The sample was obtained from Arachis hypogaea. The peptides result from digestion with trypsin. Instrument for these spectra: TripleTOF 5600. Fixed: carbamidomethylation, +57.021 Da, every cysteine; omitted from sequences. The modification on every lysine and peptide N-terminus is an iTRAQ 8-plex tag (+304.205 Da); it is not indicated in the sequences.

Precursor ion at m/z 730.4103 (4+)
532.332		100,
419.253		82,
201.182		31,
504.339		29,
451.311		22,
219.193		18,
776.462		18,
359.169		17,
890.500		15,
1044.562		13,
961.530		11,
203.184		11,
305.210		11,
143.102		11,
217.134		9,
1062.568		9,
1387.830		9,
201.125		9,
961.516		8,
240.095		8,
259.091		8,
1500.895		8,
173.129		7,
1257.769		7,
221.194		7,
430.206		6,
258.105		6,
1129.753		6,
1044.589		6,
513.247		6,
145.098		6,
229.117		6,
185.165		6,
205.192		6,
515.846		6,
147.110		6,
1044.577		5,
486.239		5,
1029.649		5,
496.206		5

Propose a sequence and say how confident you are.
NLPFNATVEQLEEVFKK
Est. probability: 99%
Could also be: none found

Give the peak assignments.
229.117,internal VE
240.095,internal EQ-H2O
258.105,internal EQ
259.091,internal EE
305.210,tag ion
359.169,internal PFN
419.253,b1
430.206,internal PFNA
451.311,y1
504.339,a2
515.846,y3²⁺
532.332,b2
776.462,b4
890.500,b5
961.530,b6
1044.577,b7-H2O
1062.568,b7
1129.753,y4
1387.830,y6
1500.895,y7

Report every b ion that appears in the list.
b1, b2, b4, b5, b6 and b7.

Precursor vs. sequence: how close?
The calculated value is m/z 730.4243, and the resulting error is -19.2 ppm.